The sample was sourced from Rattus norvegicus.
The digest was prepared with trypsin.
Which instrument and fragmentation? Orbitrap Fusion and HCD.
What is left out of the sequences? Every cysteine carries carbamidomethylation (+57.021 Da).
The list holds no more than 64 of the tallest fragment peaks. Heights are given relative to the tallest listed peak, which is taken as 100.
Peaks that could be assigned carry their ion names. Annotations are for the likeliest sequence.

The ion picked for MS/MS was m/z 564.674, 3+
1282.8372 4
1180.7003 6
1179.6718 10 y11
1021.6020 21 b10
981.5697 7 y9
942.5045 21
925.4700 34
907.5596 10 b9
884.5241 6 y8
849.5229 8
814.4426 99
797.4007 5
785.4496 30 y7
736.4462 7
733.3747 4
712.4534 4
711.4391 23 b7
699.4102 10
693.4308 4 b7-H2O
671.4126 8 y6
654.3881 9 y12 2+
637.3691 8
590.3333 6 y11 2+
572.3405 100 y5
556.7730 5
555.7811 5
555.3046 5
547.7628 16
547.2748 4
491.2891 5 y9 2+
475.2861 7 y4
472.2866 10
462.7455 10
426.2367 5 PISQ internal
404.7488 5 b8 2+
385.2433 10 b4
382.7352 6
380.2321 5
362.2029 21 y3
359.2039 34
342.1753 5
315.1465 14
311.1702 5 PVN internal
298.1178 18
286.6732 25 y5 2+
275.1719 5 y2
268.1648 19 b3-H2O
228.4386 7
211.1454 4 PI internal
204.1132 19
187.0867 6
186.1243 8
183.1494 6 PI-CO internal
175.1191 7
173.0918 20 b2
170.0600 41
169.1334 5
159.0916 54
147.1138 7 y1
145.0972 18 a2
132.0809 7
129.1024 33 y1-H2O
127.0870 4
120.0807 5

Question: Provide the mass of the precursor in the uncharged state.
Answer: It comes to 1691.000 Da, via (m/z − 1.00728) × 3.

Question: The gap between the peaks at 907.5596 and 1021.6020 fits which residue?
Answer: The interval measures 114.0424 and matches asparagine (N), residue mass 114.0429.

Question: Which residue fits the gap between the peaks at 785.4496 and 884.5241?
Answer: Subtraction gives 99.0745, which matches the residue mass of valine (V) (99.0684).

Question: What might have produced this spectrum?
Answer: ATLVKPTPVNVPISQK, very strong, 99%